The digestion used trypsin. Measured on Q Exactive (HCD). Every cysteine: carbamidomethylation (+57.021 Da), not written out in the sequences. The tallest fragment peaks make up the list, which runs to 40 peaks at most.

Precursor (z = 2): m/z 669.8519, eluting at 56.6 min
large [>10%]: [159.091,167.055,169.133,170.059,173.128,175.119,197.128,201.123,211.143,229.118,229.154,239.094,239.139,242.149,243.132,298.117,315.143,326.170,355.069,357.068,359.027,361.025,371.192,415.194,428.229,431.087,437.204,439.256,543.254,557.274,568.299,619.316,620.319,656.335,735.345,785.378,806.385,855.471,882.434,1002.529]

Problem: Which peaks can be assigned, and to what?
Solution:
229.154,y2
229.118,b2
415.194,b3
543.254,b4
656.335,b5
785.378,b6
882.434,b7
211.143,y2-H2O
439.256,y4-H2O
201.123,a2
326.170,EPV internal
371.192,QIE internal
428.229,IWQ internal
557.274,WQIE internal
159.091,immonium W

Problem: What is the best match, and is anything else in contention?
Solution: DIWQIEPVELP (0.99)

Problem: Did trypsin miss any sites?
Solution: Missed cleavages: none.

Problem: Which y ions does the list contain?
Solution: y2.

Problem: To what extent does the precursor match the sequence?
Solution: The m/z calculates to 669.8506, so the error is +1.9 ppm.